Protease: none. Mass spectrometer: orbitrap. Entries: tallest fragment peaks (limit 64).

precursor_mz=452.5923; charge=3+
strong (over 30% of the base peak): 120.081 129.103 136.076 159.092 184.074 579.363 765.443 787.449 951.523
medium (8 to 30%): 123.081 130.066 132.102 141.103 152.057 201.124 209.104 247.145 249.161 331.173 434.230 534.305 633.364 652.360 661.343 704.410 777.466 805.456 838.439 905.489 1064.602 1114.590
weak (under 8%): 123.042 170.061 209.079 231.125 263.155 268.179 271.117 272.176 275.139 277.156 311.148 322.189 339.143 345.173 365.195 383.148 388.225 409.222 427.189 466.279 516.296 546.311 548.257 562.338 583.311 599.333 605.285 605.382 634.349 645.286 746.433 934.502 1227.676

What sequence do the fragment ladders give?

With m/z 452.5923 and charge 3+, the precursor has a neutral mass of 1354.755 Da.

y series, read from the C-terminus, starting from water plus a proton (19.018):
y1 132.102: +113.084 = L/I
y 579.363: +447.261 = an unread stretch
y 765.443: +186.080 = W
y 951.523: +186.080 = W
y 1064.602: +113.079 = L/I
y 1227.676: +163.074 = Y
Remainder from the last y ion to MH+: 128.09 = K

Sequence with mass gaps: KYLWW[gap 447.261]L. Any L could be I.

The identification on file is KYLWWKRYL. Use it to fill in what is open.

Gap 447.261 -> KRY (447.259)
Peptide mass: 1354.755 Da (calculated).

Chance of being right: 99%
Fragment assignments:
y1+ 132.102
imm Y 136.076
imm W 159.092
b2-NH3+ 275.139
y2-H2O+ 277.156
b3-NH3+ 388.225
y4-NH3+ 562.338
y4+ 579.363
internal WKRY 634.349
y5+ 765.443
y6-NH3+ 934.502
y6+ 951.523
y7+ 1064.602
y8+ 1227.676